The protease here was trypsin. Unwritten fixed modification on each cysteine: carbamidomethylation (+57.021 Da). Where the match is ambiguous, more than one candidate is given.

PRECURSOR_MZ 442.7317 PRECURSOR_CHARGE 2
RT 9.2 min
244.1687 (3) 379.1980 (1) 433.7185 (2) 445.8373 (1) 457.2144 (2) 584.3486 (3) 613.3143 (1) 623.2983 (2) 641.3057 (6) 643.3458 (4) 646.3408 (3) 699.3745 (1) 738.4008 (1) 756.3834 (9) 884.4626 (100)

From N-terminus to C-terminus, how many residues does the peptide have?
It has 9 residues.

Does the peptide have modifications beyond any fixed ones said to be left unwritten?
Modifications to report: none.

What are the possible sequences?
  GAGDRPSPK	firm

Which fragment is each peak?
- y(2), 244.1687
- y(5), 584.3486
- y(6), 699.3745
- y(7), 756.3834
- b(5), 457.2144
- b(7), 641.3057
- y(7)-H2O, 738.4008
- b(7)-H2O, 623.2983
- precursor-H2O^2, 433.7185
- precursor, 884.4626

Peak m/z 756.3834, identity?
The signal at m/z 756.3834 corresponds to y(7), namely the last 7 residues (GDRPSPK), charge 1+.

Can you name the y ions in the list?
y2, y5, y6 and y7.